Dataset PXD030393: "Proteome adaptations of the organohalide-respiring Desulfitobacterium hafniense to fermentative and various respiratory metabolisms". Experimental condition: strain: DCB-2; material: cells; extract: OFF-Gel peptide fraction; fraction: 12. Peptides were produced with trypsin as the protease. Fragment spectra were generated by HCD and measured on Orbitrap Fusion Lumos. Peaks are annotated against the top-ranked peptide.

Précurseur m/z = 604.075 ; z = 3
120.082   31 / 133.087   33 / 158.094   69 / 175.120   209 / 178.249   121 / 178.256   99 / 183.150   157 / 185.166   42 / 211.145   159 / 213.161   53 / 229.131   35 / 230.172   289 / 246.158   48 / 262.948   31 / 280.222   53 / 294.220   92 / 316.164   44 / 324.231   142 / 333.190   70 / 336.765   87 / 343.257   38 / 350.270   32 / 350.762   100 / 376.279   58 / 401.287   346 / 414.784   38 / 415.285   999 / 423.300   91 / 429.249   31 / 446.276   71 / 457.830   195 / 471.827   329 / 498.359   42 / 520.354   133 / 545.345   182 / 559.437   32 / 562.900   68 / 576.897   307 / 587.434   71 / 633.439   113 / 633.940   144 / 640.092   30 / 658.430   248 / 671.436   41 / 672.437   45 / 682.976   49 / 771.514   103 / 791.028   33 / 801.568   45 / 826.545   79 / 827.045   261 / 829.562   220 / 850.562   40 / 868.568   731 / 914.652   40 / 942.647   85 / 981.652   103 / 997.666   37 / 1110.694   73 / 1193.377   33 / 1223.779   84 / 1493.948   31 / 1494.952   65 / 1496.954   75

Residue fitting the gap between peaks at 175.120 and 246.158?
The distance between the peaks is 71.038, which fits the residue mass of alanine (A), 71.037.

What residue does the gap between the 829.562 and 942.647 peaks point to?
The match is leucine or isoleucine (L/I): gap 113.085, residue mass 113.084.

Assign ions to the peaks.
415.29 b3++; 868.57 y8; 471.83 b4++; 576.90 b6++; 230.17 intact tag; 658.43 y6; 829.56 b3; 175.12 y1; 545.35 y5; 211.15 internal IP; 183.15 internal IP-CO; 633.94 b7++ isotope; 324.23 internal IPI; 520.35 b5++; 633.44 b7++; 771.51 y7; 981.65 y9; 350.76 b2++; 294.22 b1++; 423.30 internal PIIV; 942.65 b4; 1223.78 y11; 1110.69 y10; 587.43 b1; 446.28 y4; 333.19 y3; 158.09 y1-NH3; 213.16 internal IV; 682.98 b8++; 246.16 y2; 801.57 a3; 316.16 y3-NH3; 185.17 internal IV-CO; 850.56 y8-H2O; 914.65 a4; 229.13 y2-NH3; 559.44 a1; 429.25 y4-NH3

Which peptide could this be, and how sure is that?
1) [+229.1629]-K[+229.1629]LEIPIIVLSAR (99%)

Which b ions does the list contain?
b1, b2, b3, b4, b5, b6, b7 and b8.

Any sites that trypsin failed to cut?
1, C-terminal to K1.

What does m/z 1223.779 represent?
The signal at m/z 1223.779 corresponds to y11, namely the last 11 residues (LEIPIIVLSAR), charge 1+.

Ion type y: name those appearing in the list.
y1, y2, y3, y4, y5, y6, y7, y8, y9, y10 and y11.